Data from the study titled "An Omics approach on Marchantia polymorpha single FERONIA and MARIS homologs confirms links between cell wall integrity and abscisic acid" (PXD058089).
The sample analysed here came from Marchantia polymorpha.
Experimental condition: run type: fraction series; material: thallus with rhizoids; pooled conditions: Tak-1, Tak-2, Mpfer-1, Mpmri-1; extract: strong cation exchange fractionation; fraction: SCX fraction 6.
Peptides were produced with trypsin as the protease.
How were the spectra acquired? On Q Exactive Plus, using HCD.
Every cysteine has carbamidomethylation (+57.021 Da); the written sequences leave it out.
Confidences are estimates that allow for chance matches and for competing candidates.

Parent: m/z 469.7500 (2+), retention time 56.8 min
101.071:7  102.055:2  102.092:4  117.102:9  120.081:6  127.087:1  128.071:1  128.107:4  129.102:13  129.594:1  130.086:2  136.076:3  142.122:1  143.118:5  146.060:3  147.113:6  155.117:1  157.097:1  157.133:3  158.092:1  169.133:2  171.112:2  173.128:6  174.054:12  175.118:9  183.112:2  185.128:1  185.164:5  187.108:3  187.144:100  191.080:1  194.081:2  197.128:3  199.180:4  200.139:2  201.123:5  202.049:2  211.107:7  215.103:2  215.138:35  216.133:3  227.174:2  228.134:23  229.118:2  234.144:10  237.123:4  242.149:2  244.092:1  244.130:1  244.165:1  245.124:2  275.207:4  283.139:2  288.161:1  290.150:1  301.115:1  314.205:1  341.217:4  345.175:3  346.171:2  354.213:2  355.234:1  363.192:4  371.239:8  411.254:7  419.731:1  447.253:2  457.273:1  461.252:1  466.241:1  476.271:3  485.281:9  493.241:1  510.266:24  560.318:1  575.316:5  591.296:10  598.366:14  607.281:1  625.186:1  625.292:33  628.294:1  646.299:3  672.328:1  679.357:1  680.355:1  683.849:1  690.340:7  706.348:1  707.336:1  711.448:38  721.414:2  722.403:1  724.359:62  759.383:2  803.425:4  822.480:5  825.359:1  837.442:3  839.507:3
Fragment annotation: imm. F at 120.081, y1-NH3 at 158.092, y1 at 175.118, VD-CO internal at 187.108, a2 at 187.144, b2-H2O at 197.128, VD internal at 215.103, b2 at 215.138, y2-NH3 at 245.124, b3 at 314.205, y3-NH3 at 346.171, y4-NH3 at 493.241, y4 at 510.266, y5-H2O at 607.281, y5 at 625.292, y6-H2O at 706.348, y6-NH3 at 707.336, y6 at 724.359, y7 at 837.442
Peptide: TLVDFTSR (confident, 99%)
PTMs: none | Monoisotopic mass: 937.4869 Da | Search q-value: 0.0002 | Measured neutral mass: 937.485 Da
Likely co-fragmented peptide: VQLLNPVR [z=2] - b2 at 228.134, b3 at 341.217, y3 at 371.239, y4 at 485.281, y5 at 598.366, y6 at 711.448, y7 at 839.507